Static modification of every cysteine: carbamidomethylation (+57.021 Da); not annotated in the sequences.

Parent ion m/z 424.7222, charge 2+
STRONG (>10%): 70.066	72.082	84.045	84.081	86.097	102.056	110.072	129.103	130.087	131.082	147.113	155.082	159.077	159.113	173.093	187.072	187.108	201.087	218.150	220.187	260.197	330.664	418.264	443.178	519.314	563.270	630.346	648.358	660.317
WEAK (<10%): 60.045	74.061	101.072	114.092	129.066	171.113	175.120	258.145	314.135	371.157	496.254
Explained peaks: 147.113: y1+, 260.197: y2+, 418.264: y4+, 519.314: y5+, 648.358: y6+, 201.087: b2+, 129.103: y1-H2O+, 130.087: y1-NH3+, 630.346: y6-H2O+, 173.093: a2+, 74.061: imm. T, 84.045: imm. E-H2O, 84.081: imm. K-NH3, 86.097: imm. L/I, 102.056: imm. E
Interpretation: AEETGTLK [confident]
Mods: none; Formula: C35H61N9O15; Error: +1.3 ppm; Share of listed intensity explained: 43%; Backbone bonds with an ion: 5 of 7; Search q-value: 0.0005; From protein: Cuticular protein 49Ae (Cpr49Ae, Q95RB2); Position in protein: 55-62; Species: Drosophila melanogaster; Neutral mass: 847.430 Da

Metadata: organism=Drosophila melanogaster. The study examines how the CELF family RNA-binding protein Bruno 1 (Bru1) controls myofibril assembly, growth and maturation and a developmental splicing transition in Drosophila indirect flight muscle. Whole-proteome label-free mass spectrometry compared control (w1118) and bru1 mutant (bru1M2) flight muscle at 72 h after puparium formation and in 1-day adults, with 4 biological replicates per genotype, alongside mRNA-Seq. Proteins were digested with trypsin. Instrument and fragmentation method: Q Exactive HF, HCD.